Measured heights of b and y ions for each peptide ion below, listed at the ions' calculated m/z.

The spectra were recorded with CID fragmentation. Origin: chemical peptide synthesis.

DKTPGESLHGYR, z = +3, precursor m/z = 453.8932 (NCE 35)
175.119	10	y1
198.106	20	y3^2+
244.129	160	b2
266.635	100	y4^2+
323.177	10	y5^2+
338.182	20	y2
345.177	140	b3
366.693	150	y6^2+
395.204	120	y3
431.214	30	y7^2+
442.230	180	b4
459.725	70	y8^2+
483.238	30	b9^2+
499.251	40	b5
508.251	999	y9^2+
532.263	120	y4
558.775	649	y10^2+
593.280	10	b11^2+
628.294	10	b6
645.347	20	y5
715.326	10	b7
732.379	40	y6
828.410	10	b8
861.421	30	y7
918.443	20	y8

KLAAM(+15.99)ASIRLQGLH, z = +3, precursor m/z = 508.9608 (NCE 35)
156.077	110	y1
242.186	20	b2
326.182	30	y3
384.261	10	b4
454.241	20	y4
462.275	20	y8^2+
479.779	20	b9^2+
497.793	150	y9^2+
536.321	10	b10^2+
567.325	20	y5
571.311	50	y10^2+
600.350	30	b11^2+
606.830	140	y11^2+
628.861	70	b12^2+
642.348	829	y12^2+
685.403	619	b13^2+
698.890	999	y13^2+
723.426	10	y6
923.542	10	y8
958.550	10	b9
994.579	20	y9

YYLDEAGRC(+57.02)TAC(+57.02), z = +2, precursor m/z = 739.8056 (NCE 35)
250.086	130	y2
327.134	230	b2
351.133	40	y3
398.165	20	y7^2+
440.218	90	b3
462.687	20	y8^2+
484.727	20	b8^2+
511.164	200	y4
520.200	60	y9^2+
555.245	230	b4
564.743	50	b9^2+
576.742	310	y10^2+
615.266	130	b10^2+
650.785	280	b11^2+
658.274	50	y11^2+
667.265	210	y5
684.288	180	b5
724.286	539	y6
755.325	130	b6
795.324	529	y7
812.346	50	b7
924.366	310	y8
968.447	400	b8
1039.393	529	y9
1128.478	150	b9
1152.477	360	y10
1229.526	460	b10
1300.563	999	b11
1315.541	10	y11

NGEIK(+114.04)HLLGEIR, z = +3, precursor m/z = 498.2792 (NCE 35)
172.072	60	b2
175.119	30	y1
288.203	70	y2
294.179	20	y5^2+
301.114	180	b3
350.721	70	y6^2+
397.201	100	b6^2+
414.198	60	b4
417.246	60	y3
419.251	210	y7^2+
453.743	130	b7^2+
474.267	999	y4
510.285	120	b8^2+
538.796	20	b9^2+
540.320	380	y8^2+
587.351	300	y5
596.862	450	y9^2+
603.317	60	b10^2+
656.336	20	b5
659.859	20	b11^2+
661.383	180	y10^2+
689.894	330	y11^2+
700.435	70	y6
793.395	30	b6
837.494	20	y7

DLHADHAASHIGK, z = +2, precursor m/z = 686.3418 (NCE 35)
204.134	60	y2
306.677	30	y6^2+
317.218	150	y3
366.177	270	b3
410.725	10	y8^2+
437.214	210	b4
454.277	80	y4
503.757	20	y10^2+
528.236	350	b10^2+
541.309	190	y5
552.241	440	b5
572.286	999	y11^2+
584.778	290	b11^2+
612.346	220	y6
613.289	400	b12^2+
628.828	909	y12^2+
689.300	20	b6
760.337	180	b7
820.442	609	y8
831.374	200	b8
918.406	130	b9
935.469	370	y9
1006.506	500	y10
1055.465	200	b10
1143.565	20	y11
1168.549	280	b11
1225.571	20	b12

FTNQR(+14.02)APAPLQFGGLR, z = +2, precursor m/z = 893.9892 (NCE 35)
345.224	30	y3
363.166	10	b3
402.246	40	y4
450.738	20	b8^2+
491.225	50	b4
528.303	10	y10^2+
549.314	60	y5
555.806	20	b10^2+
563.822	30	y11^2+
619.836	30	b11^2+
648.880	60	y12^2+
661.342	140	b5
677.373	80	y6
693.370	30	b12^2+
712.910	60	y13^2+
721.881	30	b13^2+
732.379	140	b6
750.391	20	b14^2+
769.931	80	y14^2+
790.457	20	y7
806.933	30	b15^2+
820.455	30	y15^2+
829.432	40	b7
887.510	210	y8
900.469	80	b8
958.547	60	y9
997.521	10	b9
1055.600	999	y10
1110.605	120	b10
1126.637	719	y11
1238.664	150	b11
1385.732	60	b12
1442.754	30	b13
1499.775	20	b14
1612.859	100	b15

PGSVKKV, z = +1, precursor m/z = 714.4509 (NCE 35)
242.114	80	b3
246.181	60	y2
341.182	470	b4
374.276	140	y3
469.277	989	b5
473.345	30	y4
560.377	40	y5
597.372	999	b6
617.398	30	y6

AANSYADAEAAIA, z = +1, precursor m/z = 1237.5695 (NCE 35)
764.321	20	b8
893.364	70	b9
964.401	140	b10
1035.438	350	b11
1148.522	999	b12

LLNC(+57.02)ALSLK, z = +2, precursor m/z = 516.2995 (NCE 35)
227.175	256	b2
260.197	37	y2
341.218	61	b3
346.194	12	y6^2+
347.229	183	y3
403.215	195	y7^2+
460.313	244	y4
501.249	171	b4
531.350	85	y5
572.286	37	b5
685.370	85	b6
691.381	134	y6
772.402	37	b7
805.424	999	y7
885.486	61	b8
918.508	49	y8

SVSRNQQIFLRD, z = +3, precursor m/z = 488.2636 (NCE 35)
187.108	90	b2
272.646	10	b5^2+
275.653	30	y4^2+
290.146	20	y2
332.195	30	y5^2+
336.675	30	b6^2+
396.224	20	y6^2+
400.704	220	b7^2+
403.230	100	y3
430.241	30	b4
457.246	330	b8^2+
460.253	70	y7^2+
517.275	20	y8^2+
530.780	40	b9^2+
544.284	20	b5
550.298	519	y4
587.322	30	b10^2+
595.325	40	y9^2+
638.841	999	y10^2+
663.382	190	y5
665.373	50	b11^2+
672.342	30	b6
791.441	30	y6
800.401	50	b7

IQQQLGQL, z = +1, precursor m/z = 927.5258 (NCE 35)
370.208	70	b3
430.266	30	y4
498.267	190	b4
558.325	120	y5
611.351	500	b5
668.373	370	b6
686.383	310	y6
796.431	999	b7
814.442	40	y7

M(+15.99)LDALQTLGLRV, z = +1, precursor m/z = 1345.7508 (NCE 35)
899.567	20	y8
970.604	999	y9
1085.631	60	y10
1198.715	20	y11
1228.672	50	b11

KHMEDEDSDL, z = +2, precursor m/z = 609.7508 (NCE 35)
247.129	50	y2
266.161	50	b2
334.161	20	y3
397.202	60	b3
443.174	50	b7^2+
449.188	30	y4
486.690	50	b8^2+
526.244	130	b4
544.203	999	b9^2+
545.703	40	y9^2+
578.230	110	y5
641.271	50	b5
693.257	50	y6
770.314	90	b6
822.300	60	y7
885.341	100	b7
953.340	60	y8
972.373	100	b8
1087.400	120	b9
1090.399	80	y9

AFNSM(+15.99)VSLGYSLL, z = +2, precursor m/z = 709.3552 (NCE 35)
245.186	37	y2
332.218	112	y3
333.156	37	b3
420.188	37	b4
495.281	62	y4
552.303	462	y5
567.223	325	b5
665.387	425	y6
666.292	999	b6
752.419	937	y7
753.324	450	b7
851.487	312	y8
866.408	500	b8
923.429	100	b9
998.523	262	y9
1085.555	75	y10
1086.492	437	b10
1173.525	162	b11
1286.609	50	b12